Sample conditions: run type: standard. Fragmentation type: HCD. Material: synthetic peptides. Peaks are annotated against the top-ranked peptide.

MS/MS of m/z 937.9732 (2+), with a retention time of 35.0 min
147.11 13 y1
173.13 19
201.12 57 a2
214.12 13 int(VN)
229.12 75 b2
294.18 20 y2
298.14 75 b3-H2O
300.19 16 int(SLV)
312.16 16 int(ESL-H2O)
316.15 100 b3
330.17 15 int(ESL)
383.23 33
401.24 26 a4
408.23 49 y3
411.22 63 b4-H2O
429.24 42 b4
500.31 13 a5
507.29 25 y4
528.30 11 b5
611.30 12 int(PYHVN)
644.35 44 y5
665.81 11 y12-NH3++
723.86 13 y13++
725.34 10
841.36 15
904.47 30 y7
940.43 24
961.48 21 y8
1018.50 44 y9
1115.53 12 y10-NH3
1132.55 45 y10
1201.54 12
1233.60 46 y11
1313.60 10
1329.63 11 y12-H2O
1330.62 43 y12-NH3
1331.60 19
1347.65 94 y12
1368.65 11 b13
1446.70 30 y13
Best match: VESLVNTNGGPYHVNFK
Conf.: 99%
Other contenders: none close
Modifications: none | Calculated mass: 1873.9323 Da | Explained intensity: 88% | Bond coverage: 14 of 16 | Measured neutral mass: 1873.932 Da